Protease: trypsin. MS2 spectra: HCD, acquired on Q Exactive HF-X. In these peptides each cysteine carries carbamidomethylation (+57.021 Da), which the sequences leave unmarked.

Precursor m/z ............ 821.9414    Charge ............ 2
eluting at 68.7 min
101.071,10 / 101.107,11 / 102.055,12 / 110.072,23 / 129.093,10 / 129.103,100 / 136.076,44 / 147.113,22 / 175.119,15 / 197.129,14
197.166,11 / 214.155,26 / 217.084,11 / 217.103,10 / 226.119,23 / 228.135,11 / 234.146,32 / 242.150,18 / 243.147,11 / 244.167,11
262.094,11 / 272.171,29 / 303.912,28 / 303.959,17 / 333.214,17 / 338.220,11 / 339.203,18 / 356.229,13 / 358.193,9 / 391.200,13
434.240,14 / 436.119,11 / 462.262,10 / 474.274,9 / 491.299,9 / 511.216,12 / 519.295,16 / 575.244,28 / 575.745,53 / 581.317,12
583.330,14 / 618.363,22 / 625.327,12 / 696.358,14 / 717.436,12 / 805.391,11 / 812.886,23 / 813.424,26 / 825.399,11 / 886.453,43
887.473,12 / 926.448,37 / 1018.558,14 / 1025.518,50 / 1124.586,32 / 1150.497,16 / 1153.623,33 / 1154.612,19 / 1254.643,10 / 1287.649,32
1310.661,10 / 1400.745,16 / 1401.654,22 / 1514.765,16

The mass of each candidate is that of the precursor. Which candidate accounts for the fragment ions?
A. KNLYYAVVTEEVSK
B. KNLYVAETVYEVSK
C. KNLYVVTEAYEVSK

C, that is, KNLYVVTEAYEVSK.

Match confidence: 0.99
Annotation: y1-H2O 129.103, y9 1025.518, Y immonium 136.076, y8 926.448, y2 234.146, y10 1124.586, y11 1287.649, p-NH3^2+ 813.424, b2-NH3 226.119, b5 618.363, y1 147.113, b3-NH3 339.203, y3 333.214, y13 1514.765, b4 519.295, y12 1400.745, y6 696.358, b9 1018.558, NLY internal 391.200, b3 356.229, y5 625.327, b6 717.436, E immonium 102.055, b2 243.147, a1 101.107, NL internal 228.135, b3-H2O 338.220, y7 825.399, y4 462.262, b11 1310.661, a4 491.299